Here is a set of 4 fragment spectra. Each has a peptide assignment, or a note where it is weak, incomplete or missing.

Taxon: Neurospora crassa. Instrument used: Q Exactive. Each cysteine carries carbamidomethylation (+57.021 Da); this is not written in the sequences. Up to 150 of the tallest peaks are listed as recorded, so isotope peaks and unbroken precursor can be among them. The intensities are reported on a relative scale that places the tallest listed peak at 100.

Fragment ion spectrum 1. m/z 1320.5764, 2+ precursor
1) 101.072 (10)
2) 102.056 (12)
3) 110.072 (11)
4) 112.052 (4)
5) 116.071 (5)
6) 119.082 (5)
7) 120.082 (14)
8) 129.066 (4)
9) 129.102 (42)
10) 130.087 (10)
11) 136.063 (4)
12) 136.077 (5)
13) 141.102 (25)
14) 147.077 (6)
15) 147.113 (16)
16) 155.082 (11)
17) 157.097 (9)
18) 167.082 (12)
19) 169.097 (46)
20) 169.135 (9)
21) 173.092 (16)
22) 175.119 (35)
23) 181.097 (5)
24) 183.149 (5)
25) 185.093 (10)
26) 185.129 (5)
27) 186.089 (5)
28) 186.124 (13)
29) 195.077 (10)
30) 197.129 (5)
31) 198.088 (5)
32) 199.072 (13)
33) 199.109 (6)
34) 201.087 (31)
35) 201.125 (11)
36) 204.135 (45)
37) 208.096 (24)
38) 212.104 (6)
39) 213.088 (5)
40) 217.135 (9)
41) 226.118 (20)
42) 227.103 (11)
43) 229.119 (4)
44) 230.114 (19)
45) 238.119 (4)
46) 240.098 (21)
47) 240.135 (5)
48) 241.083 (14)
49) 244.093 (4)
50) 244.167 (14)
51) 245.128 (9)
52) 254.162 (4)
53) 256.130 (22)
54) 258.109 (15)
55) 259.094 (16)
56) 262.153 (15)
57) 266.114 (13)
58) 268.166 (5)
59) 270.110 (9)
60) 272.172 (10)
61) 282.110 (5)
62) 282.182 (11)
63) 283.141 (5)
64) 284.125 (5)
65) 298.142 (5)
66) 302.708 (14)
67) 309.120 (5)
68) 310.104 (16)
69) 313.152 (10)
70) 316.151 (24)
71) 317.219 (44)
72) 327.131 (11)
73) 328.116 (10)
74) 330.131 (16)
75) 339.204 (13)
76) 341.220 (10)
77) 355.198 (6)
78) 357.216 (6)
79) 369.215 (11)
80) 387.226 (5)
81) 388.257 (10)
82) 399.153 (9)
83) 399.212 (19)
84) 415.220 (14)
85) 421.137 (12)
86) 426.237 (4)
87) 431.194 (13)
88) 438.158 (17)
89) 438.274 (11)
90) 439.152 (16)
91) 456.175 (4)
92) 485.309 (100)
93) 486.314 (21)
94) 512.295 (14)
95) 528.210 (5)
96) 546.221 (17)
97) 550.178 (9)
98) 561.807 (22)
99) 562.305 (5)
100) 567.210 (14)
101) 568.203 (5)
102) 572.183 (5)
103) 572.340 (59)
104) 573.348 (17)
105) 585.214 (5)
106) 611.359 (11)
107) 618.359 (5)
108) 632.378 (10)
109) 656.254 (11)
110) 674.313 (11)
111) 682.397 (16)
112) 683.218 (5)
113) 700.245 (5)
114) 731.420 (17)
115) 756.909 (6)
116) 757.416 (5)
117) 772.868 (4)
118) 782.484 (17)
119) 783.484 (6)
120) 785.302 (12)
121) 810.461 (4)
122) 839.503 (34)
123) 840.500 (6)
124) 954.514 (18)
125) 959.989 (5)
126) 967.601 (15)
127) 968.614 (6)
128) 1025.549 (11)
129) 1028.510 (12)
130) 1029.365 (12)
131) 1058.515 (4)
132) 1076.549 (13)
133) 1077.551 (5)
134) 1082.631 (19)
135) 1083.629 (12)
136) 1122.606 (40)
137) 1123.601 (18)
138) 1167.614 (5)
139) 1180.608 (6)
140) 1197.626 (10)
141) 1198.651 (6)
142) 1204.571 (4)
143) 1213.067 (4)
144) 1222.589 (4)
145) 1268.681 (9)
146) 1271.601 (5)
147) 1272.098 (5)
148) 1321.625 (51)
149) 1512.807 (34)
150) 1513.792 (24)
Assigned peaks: 147.11 [y1+], 204.14 [y2+], 317.22 [y3+], 388.26 [y4+], 485.31 [y5+], 572.34 [y6+], 782.48 [y8+], 839.50 [y9+], 967.60 [y10+], 1082.63 [y11+], 1268.68 [y13+], 1512.81 [y15+], 756.91 [y15++], 201.09 [b2+], 330.13 [b3+], 129.10 [y1-H2O+], 130.09 [y1-NH3+], 186.12 [y2-H2O+], 656.25 [b6-H3PO4+], 785.30 [b7-H3PO4+], 1029.37 [b9-H3PO4+], 173.09 [a2+], 238.12 [SPA-H2O internal], 256.13 [SPA internal], 268.17 [GPI internal], 282.18 [PAL internal], 339.20 [PALG internal], 355.20 [GPIS internal], 369.22 [ISPA internal], 431.19 [DPFA internal], 546.22 [PFADD internal], 674.31 [PFADDK internal], 101.07 [imm Q], 102.06 [imm E], 120.08 [imm F], 486.31 [y5+ iso1], 573.35 [y6+ iso1], 757.42 [y15++ iso1], 783.48 [y8+ iso1], 840.50 [y9+ iso1], 968.61 [y10+ iso1], 1083.63 [y11+ iso1], 1513.79 [y15+ iso1]
Hits:
* AEEQS[Phospho]EEEDPFADDKGPISPALGK at M+1 | secure

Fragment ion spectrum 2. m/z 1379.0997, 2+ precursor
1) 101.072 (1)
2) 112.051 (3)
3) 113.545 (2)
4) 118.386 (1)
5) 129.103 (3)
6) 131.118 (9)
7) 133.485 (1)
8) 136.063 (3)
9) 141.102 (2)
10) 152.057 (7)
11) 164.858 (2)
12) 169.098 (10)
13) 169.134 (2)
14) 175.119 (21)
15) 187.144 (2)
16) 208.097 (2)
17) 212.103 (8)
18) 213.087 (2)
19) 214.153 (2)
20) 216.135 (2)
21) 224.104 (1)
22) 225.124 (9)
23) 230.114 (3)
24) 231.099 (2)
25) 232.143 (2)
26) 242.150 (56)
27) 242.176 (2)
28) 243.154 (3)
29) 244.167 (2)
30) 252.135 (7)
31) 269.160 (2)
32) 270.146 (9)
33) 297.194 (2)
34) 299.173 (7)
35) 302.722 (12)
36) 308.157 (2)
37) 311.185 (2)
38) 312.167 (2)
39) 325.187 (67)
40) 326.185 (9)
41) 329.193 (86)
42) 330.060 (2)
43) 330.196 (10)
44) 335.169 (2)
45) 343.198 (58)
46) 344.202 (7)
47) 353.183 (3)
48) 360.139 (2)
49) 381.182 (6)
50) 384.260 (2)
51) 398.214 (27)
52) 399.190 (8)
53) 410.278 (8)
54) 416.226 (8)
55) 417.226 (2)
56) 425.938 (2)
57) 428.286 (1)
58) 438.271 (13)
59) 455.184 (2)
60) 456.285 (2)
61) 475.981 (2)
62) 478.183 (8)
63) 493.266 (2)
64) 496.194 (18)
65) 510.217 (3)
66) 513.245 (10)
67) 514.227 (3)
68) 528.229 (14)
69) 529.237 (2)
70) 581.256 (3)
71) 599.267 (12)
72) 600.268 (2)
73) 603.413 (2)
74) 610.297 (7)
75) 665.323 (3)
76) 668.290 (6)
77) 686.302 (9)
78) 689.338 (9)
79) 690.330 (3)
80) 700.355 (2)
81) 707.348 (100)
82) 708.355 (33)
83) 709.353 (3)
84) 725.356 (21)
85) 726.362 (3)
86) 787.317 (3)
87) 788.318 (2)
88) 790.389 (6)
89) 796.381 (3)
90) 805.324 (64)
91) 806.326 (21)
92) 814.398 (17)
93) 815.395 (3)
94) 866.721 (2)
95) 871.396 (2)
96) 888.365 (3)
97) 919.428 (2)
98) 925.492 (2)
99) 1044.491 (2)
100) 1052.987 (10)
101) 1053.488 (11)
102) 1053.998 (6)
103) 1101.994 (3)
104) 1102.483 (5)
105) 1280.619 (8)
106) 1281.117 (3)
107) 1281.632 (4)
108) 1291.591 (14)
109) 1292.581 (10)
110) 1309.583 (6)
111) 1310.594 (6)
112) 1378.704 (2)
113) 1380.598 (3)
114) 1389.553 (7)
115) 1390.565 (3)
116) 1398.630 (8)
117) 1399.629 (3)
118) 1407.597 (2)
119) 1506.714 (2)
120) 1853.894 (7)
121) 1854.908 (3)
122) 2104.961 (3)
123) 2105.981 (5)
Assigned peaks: no assignments
Hits: not identified

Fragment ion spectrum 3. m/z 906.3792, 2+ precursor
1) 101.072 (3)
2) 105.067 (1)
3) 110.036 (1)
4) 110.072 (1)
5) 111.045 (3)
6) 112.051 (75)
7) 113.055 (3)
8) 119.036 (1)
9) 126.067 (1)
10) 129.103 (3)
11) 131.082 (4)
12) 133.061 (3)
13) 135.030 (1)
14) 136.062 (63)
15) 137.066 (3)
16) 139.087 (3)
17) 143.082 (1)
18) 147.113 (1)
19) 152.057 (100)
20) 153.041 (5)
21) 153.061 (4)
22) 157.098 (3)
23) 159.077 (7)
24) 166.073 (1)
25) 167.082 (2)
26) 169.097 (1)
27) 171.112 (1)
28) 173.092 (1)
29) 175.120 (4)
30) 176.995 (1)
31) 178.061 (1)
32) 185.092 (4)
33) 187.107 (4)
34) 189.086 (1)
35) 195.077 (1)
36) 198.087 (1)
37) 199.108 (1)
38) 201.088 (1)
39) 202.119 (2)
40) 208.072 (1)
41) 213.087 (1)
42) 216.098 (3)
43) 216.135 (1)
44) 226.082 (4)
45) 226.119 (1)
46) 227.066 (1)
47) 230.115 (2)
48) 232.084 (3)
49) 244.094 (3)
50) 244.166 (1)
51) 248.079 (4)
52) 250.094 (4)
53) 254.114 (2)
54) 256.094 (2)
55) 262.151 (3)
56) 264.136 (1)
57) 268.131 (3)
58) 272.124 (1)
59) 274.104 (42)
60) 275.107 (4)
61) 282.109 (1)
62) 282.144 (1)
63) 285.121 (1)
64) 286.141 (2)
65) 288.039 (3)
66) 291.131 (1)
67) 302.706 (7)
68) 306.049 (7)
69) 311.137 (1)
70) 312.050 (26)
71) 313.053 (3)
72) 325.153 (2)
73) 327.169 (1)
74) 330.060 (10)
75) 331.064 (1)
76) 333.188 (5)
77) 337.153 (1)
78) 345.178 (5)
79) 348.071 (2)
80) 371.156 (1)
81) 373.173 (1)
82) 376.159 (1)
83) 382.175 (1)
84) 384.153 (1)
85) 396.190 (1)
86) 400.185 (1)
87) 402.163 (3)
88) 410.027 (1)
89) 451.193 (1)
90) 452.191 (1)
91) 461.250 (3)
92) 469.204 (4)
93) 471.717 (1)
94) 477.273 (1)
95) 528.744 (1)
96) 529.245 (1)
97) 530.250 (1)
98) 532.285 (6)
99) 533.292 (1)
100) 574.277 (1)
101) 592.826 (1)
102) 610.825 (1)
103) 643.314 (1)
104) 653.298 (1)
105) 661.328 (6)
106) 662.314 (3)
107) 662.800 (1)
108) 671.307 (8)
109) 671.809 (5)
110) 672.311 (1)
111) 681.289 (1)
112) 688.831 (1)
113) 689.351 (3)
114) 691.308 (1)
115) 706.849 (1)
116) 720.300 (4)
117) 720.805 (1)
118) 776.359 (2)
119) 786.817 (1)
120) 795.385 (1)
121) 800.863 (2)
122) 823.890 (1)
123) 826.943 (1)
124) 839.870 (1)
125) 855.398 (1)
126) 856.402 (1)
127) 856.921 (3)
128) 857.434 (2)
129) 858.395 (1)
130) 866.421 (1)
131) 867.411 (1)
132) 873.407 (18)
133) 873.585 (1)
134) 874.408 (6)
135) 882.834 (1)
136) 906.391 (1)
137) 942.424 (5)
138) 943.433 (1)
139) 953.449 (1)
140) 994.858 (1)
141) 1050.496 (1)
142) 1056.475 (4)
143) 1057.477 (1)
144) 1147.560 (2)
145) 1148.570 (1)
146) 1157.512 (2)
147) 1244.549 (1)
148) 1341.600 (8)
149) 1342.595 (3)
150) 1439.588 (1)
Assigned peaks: 175.12 [y1+], 262.15 [y2+], 333.19 [y3+], 461.25 [y4+], 532.29 [y5+], 661.33 [y6+], 776.36 [y7+], 873.41 [y8+], 1439.59 [y13+], 720.30 [y13++], 159.08 [b2+], 274.10 [b3+], 373.17 [b4+], 643.31 [y6-H2O+], 855.40 [y8-H2O+], 942.42 [y9-H3PO4+], 471.72 [y9-H3PO4++], 1056.48 [y10-H3PO4+], 528.74 [y10-H3PO4++], 1157.51 [y11-H3PO4+], 1244.55 [y12-H3PO4+], 1341.60 [y13-H3PO4+], 671.31 [y13-H3PO4++], 256.09 [b3-H2O+], 131.08 [a2+], 345.18 [a4+], 906.39 [parent++], 268.13 [PST-H2O internal], 272.12 [GDV internal], 286.14 [PST internal], 400.19 [PSTN internal], 101.07 [imm Q], 275.11 [b3+ iso1], 529.25 [y10-H3PO4++ iso1], 533.29 [y5+ iso1], 671.81 [y13-H3PO4++ iso1], 672.31 [y13-H3PO4++ iso2], 720.81 [y13++ iso1], 856.40 [y8-H2O+ iso1], 874.41 [y8+ iso1], 943.43 [y9-H3PO4+ iso1], 1057.48 [y10-H3PO4+ iso1], 1342.60 [y13-H3PO4+ iso1]
Hits:
* TGDVPSTNS[Phospho]PDEAQASR | secure

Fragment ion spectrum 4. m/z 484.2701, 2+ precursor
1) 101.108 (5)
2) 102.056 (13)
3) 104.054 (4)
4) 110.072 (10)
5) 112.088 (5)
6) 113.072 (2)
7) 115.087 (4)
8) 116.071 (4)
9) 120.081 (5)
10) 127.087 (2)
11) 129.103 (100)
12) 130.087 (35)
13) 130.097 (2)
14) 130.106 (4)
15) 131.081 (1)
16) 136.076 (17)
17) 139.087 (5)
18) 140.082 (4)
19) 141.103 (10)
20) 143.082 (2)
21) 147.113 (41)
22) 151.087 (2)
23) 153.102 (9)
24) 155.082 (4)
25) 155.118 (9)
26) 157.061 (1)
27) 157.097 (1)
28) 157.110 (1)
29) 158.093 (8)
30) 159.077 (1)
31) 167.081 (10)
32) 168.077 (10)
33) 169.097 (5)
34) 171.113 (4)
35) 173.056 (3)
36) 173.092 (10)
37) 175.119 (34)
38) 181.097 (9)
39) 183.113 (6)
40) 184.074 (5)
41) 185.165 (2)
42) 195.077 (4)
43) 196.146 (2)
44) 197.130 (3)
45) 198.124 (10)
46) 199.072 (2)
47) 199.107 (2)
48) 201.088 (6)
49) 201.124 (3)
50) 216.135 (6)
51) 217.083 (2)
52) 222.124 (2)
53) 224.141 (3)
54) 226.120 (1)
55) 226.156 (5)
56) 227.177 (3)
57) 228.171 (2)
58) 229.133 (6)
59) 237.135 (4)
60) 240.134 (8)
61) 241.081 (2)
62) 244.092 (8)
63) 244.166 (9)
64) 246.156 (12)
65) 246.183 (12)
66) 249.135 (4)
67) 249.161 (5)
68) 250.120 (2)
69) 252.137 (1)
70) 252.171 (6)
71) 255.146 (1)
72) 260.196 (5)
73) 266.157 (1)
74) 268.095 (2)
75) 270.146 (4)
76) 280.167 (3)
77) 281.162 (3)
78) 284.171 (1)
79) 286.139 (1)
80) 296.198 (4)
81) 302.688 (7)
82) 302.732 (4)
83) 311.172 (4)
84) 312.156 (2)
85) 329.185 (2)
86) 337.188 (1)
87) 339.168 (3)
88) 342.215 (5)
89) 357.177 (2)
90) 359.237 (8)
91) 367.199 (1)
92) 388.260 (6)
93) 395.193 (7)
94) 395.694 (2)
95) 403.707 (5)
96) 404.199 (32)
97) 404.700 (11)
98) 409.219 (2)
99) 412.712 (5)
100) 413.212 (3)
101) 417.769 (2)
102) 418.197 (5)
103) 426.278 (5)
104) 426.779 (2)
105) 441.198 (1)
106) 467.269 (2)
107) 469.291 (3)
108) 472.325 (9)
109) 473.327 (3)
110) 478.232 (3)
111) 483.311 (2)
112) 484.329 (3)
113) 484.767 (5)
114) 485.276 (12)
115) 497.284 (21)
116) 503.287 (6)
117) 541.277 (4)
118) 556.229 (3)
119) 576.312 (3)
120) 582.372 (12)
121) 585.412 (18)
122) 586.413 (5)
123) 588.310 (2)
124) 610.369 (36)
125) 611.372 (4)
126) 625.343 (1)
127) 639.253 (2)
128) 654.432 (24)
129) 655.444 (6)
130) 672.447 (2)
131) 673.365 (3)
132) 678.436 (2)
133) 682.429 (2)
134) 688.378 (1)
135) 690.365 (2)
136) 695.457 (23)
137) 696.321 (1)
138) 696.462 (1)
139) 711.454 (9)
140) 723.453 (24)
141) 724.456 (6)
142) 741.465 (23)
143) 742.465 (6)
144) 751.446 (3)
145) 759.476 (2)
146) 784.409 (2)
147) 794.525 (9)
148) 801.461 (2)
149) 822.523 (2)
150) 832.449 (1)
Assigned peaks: 175.12 [y1+], 246.16 [y2+], 359.24 [y3+], 472.33 [y4+], 585.41 [y5+], 216.14 [b2+], 157.11 [y1-H2O+], 158.09 [y1-NH3+], 229.13 [y2-NH3+], 342.22 [y3-NH3+], 654.43 [y6-H3PO4+], 741.47 [y7-H3PO4+], 198.12 [b2-H2O+], 199.11 [b2-NH3+], 101.11 [a1+], 112.09 [imm R-NH3], 473.33 [y4+ iso1], 586.41 [y5+ iso1], 655.44 [y6-H3PO4+ iso1], 742.47 [y7-H3PO4+ iso1]
Hits:
* KSS[Phospho]LLLAR | secure